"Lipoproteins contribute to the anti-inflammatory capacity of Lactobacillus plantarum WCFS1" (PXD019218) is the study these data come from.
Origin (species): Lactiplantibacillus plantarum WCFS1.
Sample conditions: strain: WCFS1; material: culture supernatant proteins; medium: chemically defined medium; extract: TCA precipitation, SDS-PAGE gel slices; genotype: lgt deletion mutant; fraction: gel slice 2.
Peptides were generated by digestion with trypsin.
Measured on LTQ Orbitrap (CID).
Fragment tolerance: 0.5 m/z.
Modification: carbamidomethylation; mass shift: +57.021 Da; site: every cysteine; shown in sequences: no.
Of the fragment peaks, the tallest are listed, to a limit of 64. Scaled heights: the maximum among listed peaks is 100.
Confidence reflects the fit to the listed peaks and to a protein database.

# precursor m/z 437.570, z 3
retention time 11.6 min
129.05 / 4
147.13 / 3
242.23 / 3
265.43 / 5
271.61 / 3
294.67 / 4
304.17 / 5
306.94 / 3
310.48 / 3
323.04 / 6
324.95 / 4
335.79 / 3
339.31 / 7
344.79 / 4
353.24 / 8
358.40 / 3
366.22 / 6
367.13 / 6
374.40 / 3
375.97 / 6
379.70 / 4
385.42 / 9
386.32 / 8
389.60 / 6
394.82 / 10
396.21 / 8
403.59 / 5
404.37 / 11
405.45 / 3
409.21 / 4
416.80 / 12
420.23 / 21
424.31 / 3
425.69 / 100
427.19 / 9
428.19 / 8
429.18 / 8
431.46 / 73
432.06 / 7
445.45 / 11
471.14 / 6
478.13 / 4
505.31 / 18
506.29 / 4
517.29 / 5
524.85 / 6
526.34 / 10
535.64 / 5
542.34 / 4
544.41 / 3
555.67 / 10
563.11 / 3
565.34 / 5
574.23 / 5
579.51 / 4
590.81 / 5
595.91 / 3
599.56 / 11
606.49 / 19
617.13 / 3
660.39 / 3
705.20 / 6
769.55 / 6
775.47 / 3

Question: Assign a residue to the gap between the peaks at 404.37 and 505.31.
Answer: Gap 100.94: threonine (T), residue mass 101.05.

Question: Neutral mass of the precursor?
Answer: Take the m/z, subtract 1.00728, multiply what remains by 3, and you get 1309.688 Da.

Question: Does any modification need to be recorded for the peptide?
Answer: Negative.

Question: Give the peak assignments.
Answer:
y1 147.13
b2 242.23
y7++ 385.42
b7-H2O++ 394.82
b4-NH3 396.21
y4 404.37
y4 isotope 405.45
precursor-H2O+++ 431.46
b8-H2O++ 445.45
y5 505.31
y5 isotope 506.29
y10-H2O++ 526.34
b5 542.34
y11++ 599.56
y6 606.49
y7 769.55

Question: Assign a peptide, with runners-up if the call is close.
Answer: LKNGEYTTSAVK [99%]

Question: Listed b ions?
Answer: b2 and b5.

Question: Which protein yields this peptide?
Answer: Foldase protein PrsA 1 (prsA1, Q88X05), residues 209 to 220.

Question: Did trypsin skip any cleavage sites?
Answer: The sequence shows 1: after K2.